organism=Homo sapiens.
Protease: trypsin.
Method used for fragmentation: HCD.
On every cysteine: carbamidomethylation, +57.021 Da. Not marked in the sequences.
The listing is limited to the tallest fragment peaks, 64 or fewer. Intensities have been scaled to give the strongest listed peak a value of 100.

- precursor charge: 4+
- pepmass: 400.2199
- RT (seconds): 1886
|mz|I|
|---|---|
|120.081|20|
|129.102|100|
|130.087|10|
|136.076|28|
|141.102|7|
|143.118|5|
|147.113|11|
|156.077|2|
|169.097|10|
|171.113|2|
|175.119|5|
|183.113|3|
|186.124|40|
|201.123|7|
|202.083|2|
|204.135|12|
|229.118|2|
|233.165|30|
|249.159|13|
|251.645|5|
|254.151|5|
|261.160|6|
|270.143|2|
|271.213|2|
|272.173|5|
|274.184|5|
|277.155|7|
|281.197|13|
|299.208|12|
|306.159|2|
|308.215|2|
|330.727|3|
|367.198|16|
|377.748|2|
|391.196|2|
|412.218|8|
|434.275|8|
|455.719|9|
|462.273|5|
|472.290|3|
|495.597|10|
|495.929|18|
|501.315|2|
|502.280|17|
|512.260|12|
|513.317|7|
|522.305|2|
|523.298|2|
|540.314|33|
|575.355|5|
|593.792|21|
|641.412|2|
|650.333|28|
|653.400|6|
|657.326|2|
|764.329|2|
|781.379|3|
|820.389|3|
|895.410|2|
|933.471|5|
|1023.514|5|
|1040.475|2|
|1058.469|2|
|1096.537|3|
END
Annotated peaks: 129.10 -> y1-H2O; 130.09 -> y1-NH3; 136.08 -> Imm-Y; 141.10 -> b3-H2O 2+; 143.12 -> a2; 147.11 -> y1; 171.11 -> b2; 186.12 -> y2-H2O; 204.14 -> y2; 271.21 -> a3; 281.20 -> b3-H2O; 299.21 -> b3; 367.20 -> y3; 391.20 -> y6 2+; 455.72 -> y7 2+; 462.27 -> int. GKLY; 495.60 -> y12 3+; 495.93 -> y12 3+ isotope; 512.26 -> y8 2+; 575.36 -> b5; 593.79 -> y9 2+; 650.33 -> y10 2+; 781.38 -> y6; 1023.51 -> y8
ID: LGKLYLEREEYGK - confident
PTMs: none
Theoretical neutral mass: 1596.8512 Da
Precursor mass error: -0.4 ppm
Explained intensity: 60%
Cleavages seen: 10 of 12
Protein: COP9 signalosome complex subunit 2 (COPS2, P61201)
Protein positions: 155-167
Species: Homo sapiens
Neutral mass: 1596.850 Da
Order not shown by the fragments: R8-E10